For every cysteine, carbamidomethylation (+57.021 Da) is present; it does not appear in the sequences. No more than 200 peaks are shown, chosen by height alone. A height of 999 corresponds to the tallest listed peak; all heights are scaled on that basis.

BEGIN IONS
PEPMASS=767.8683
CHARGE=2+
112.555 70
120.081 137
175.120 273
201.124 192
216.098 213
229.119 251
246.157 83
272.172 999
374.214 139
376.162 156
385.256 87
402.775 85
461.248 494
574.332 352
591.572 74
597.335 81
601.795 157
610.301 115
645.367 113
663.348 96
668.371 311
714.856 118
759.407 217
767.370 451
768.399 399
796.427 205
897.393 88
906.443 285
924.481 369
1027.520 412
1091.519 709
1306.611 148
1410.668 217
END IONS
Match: VESQGQM[Oxidation]NALSQAR
Confidence: very strong
PTMs: oxidation on M7
Mass error: +1.0 ppm
Bond coverage: 11 of 13
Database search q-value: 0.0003
Protein: Replicative helicase loader DnaC (dnaC, A0A7H8U9F4)
Measured neutral mass: 1533.722 Da
Residues the ladder does not order: V1-E2, G5-Q6
Fragment ions: y1 175.120 | y2 246.157 | y3 374.214 | y4 461.248 | y5 574.332 | y6 645.367 | y7 759.407 | y8 906.443 | y10 1091.519 | y11++ 610.301 | y12 1306.611 | b2 229.119 | a2 201.124 | internal SQ 216.098

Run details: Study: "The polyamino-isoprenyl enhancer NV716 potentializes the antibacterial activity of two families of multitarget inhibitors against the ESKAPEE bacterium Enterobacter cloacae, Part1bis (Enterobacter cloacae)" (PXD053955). The sample derives from Enterobacter cloacae. Sample details: strain: ATCC 23355; material: cell lysate; extract: streptavidin enrichment of click-labelled proteins. For digestion, trypsin was used. Instrument: Q Exactive Plus. Multiply charged fragments may be listed at their singly charged m/z, since the data were charge-deconvoluted.